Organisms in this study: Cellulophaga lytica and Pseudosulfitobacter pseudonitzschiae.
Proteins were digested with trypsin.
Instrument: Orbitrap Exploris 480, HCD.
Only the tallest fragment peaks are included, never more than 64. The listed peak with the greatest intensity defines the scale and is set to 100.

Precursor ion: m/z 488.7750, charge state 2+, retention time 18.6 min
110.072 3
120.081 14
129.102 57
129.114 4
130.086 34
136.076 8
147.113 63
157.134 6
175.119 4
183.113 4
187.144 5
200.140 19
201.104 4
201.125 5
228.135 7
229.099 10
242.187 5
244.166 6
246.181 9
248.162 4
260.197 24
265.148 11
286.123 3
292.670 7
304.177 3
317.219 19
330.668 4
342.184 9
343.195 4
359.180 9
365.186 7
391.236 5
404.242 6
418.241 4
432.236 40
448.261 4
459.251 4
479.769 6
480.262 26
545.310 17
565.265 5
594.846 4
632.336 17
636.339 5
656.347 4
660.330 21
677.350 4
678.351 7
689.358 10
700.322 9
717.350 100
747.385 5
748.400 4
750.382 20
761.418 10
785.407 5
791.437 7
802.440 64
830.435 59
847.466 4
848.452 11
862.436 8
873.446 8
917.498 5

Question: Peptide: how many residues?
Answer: 8 residues.

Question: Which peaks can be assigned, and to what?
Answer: 147.113 y1 +K | 260.197 y2 +L | 317.219 y3 +G | 448.261 y4 +M | 545.310 y5 +P | 304.177 b2 +RF | 432.236 b3 +Q | 265.148 b4(2+) +P | 660.330 b5 +M | 330.668 b5(2+) | 717.350 b6 +G | 359.180 b6(2+) | 830.435 b7 +L | 129.102 y1-H2O | 130.086 y1-NH3 | 242.187 y2-H2O | 656.347 y6-NH3 | 700.322 b6-NH3 | 129.114 a1 | 404.242 a3 | 632.336 a5 | 689.358 a6 | 802.440 a7 | 479.769 parent-H2O(2+) | 480.262 parent-NH3(2+) | 201.104 int. PM-CO | 229.099 int. PM | 286.123 int. PMG | 120.081 immonium F

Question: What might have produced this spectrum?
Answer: RFQPMGLK (99%)

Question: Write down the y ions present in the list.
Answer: y1, y2, y3, y4 and y5.

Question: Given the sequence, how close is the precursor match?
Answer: That is an error of +3.1 ppm, since the calculated m/z is 488.7735.

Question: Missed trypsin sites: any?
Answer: 1 missed: after R1.

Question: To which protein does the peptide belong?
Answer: Phospholipid/glycerol acyltransferase (Celly_1601, F0RA81, Cellulophaga lytica), residues 169 to 176.